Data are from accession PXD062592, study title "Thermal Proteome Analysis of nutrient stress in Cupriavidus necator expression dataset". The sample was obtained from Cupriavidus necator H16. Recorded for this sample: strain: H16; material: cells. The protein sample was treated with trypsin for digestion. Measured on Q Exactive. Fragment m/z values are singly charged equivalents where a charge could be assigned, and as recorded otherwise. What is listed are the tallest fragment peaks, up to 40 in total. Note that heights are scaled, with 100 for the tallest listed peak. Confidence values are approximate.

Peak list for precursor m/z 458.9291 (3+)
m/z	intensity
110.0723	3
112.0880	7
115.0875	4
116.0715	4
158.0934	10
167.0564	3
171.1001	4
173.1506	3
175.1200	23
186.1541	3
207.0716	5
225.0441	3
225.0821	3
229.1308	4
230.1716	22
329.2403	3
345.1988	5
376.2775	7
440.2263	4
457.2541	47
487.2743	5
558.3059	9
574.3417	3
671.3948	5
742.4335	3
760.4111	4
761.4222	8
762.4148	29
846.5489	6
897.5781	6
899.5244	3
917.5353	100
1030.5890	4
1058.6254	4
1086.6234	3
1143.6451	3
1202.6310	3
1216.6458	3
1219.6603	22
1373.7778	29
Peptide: [+229.1629]-DTK[+229.1629]DPAGGR 0.99
Mods: a TMT 6/10/11-plex tag on the N-terminus and a TMT 6/10/11-plex tag on K3 | Formula: C52[13C]8H101N15[15N]2O19 | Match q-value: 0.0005 | Order taken from the database: T2-D4, P5-A6
Fragment assignments:
- 112.0880: immonium R-17
- 158.0934: y(1)-17
- 175.1200: y(1)
- 229.1308: y(5)^2
- 230.1716: tag ion
- 345.1988: b(1)
- 440.2263: y(5)-17
- 457.2541: y(5)
- 574.3417: int. TK[+229.1629]D
- 671.3948: int. TK[+229.1629]DP
- 1030.5890: y(8)
- 1058.6254: a(6)
- 1086.6234: b(6)
- 1143.6451: b(7)